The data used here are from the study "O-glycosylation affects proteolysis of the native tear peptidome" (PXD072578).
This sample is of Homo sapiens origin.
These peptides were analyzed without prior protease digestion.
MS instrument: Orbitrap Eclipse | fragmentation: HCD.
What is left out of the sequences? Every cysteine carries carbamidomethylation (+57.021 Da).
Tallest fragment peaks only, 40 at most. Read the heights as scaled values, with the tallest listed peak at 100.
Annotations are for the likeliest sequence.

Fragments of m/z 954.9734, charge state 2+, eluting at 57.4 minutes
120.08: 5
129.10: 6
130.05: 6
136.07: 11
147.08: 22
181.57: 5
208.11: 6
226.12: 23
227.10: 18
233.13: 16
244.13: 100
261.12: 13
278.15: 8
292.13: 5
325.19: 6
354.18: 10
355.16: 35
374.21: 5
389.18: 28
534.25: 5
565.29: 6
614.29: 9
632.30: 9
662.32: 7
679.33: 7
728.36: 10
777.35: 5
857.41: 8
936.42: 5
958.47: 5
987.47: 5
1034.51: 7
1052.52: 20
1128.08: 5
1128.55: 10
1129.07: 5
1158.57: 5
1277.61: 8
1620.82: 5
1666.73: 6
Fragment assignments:
m/z 244.13: y2
m/z 355.16: y3-NH3
m/z 389.18: YPQ internal
m/z 226.12: b2
m/z 147.08: y1
m/z 1052.52: b9
m/z 227.10: y2-NH3
m/z 233.13: YP-CO internal
m/z 261.12: YP internal
m/z 136.07: imm(Y)
m/z 728.36: PEQPLY internal
m/z 354.18: y3-H2O
m/z 614.29: PQPYQ internal
m/z 632.30: y5
m/z 857.41: y7
m/z 662.32: b6-NH3
m/z 1034.51: b9-H2O
m/z 679.33: b6
m/z 130.05: y1-NH3
m/z 208.11: b2-H2O
m/z 325.19: b3
m/z 534.25: b5-NH3
m/z 374.21: PLY internal
Potential peptides:
1. QPVPEQPLYPQPYQPQ 90%
Modifications: none | Elemental formula: C89H129N21O26 | Calculated mass: 1907.9418 Da | Precursor error: -5.0 ppm | Share of listed intensity explained: 80% | Bond coverage: 7 of 15 | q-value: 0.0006 | From protein: Statherin (STATH, P02808) | Position in protein: 41-56 | Taxon: Homo sapiens | Precursor neutral mass: 1907.932 Da | Order taken from the database: Q1-P2, P4-Q6, P7-Y9, P10-Q11, P12-Q14